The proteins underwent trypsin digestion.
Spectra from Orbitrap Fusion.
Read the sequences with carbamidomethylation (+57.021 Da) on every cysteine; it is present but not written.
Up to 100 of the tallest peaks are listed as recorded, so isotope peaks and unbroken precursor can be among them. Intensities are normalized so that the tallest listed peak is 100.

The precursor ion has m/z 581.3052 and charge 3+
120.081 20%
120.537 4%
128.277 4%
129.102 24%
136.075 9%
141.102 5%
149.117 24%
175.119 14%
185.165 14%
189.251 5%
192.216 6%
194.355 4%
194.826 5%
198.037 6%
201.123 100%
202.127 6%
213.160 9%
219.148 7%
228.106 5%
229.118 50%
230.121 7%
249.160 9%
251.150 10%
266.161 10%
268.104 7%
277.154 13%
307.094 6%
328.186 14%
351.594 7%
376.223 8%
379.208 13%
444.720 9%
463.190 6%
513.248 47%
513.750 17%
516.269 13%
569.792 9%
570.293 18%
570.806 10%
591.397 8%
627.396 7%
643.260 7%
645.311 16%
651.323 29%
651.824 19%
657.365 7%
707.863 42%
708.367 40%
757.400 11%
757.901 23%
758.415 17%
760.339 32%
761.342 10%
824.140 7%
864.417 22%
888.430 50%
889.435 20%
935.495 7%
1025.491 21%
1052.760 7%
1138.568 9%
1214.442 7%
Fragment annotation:
| m/z | ion |
|---|---|
| 120.081 | imm. F |
| 136.075 | imm. Y |
| 175.119 | y1 |
| 185.165 | int. LV-CO |
| 201.123 | a2 |
| 202.127 | a2 iso1 |
| 213.160 | int. LV |
| 229.118 | b2 |
| 230.121 | b2 iso1 |
| 249.160 | int. LY-CO |
| 251.150 | int. LH |
| 266.161 | int. HK |
| 277.154 | int. LY |
| 328.186 | b3 |
| 376.223 | int. VLY |
| 379.208 | y3 |
| 444.720 | y7++ |
| 513.248 | y8++ |
| 513.750 | y8++ iso1 |
| 516.269 | y4 |
| 569.792 | y9++ |
| 645.311 | y5 |
| 651.323 | y10++ |
| 651.824 | y10++ iso1 |
| 707.863 | y11++ |
| 708.367 | y11++ iso1 |
| 757.400 | y12++ |
| 760.339 | y6 |
| 761.342 | y6 iso1 |
| 888.430 | y7 |
| 889.435 | y7 iso1 |
| 1025.491 | y8 |
| 1138.568 | y9 |
Proposed peptide: DLVLYLHKDEHGFR
Estimated confidence: high
Other candidates: none
Monoisotopic mass: 1740.8948 Da | Explained intensity: 72% | Cleavages seen: 11 of 13 | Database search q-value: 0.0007 | Order not shown by the fragments: D1-L2, G12-F13